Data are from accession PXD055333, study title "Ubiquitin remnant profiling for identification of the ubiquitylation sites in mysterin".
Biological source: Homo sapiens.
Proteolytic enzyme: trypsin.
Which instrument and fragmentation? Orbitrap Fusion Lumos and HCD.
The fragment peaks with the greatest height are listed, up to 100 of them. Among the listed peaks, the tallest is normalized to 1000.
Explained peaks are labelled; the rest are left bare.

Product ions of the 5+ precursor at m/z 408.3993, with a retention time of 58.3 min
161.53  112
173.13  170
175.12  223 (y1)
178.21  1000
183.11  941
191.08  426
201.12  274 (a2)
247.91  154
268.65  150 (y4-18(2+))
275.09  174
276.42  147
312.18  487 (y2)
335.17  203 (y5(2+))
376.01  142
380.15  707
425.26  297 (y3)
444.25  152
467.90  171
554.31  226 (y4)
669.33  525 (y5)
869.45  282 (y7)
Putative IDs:
  EVSMDDHK[GG]LSLDELHR - 90%
Mods: a diglycine remnant of ubiquitin on K8
Precursor mass error: +0.8 ppm
Explained intensity: 38%
Protein's organism: Homo sapiens
Measured neutral mass: 2036.960 Da
Order not shown by the fragments: E1-L9, S10-L11